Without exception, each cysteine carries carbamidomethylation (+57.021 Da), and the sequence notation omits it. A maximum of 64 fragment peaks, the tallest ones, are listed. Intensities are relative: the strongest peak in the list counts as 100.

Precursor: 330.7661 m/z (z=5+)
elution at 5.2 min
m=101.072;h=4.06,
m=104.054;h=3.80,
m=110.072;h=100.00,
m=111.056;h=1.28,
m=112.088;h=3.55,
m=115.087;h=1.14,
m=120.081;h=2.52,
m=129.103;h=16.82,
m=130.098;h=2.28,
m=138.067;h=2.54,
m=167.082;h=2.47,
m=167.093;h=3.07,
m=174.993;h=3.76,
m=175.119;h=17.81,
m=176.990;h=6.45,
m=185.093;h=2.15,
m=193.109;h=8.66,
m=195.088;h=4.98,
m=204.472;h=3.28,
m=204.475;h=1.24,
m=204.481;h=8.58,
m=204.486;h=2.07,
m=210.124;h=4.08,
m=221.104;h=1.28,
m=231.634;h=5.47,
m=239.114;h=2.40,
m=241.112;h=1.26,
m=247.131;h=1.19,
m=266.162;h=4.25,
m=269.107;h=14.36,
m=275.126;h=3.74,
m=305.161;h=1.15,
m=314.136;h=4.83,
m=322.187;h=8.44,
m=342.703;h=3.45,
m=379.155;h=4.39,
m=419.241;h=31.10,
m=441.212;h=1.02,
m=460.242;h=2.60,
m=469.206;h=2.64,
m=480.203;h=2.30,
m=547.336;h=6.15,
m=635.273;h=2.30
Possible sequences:
  HMQTHHGHHKPFR (high)
Calculated monoisotopic mass: 1648.7906 Da; Error: +2.1 ppm; Backbone bonds with an ion: 7 of 12; Protein match: Zinc finger protein 462 (ZNF462, Q96JM2); Protein's organism: Homo sapiens; Measured neutral mass: 1648.794 Da
Peak annotations: 101.072 imm(Q), 104.054 imm(M), 110.072 imm(H), 112.088 imm(R-NH3), 120.081 imm(F), 167.093 HG-CO internal, 175.119 y1, 195.088 HG internal, 210.124 y3^2+, 221.104 TH-H2O internal, 239.114 TH internal, 241.112 a2, 247.131 HH-CO internal, 266.162 HK internal, 269.107 b2, 275.126 HH internal, 305.161 y2-NH3, 322.187 y2, 342.703 y5^2+, 379.155 b3-H2O, 419.241 y3, 460.242 GHHK internal, 469.206 HHGH internal, 480.203 b4-H2O, 547.336 y4, 635.273 b5

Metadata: The material is from Homo sapiens. Sample details: strain: U2OS; material: cells; method: Q Exactive HF; fraction: F4. Cleaved with trypsin. Which fragmentation method? HCD.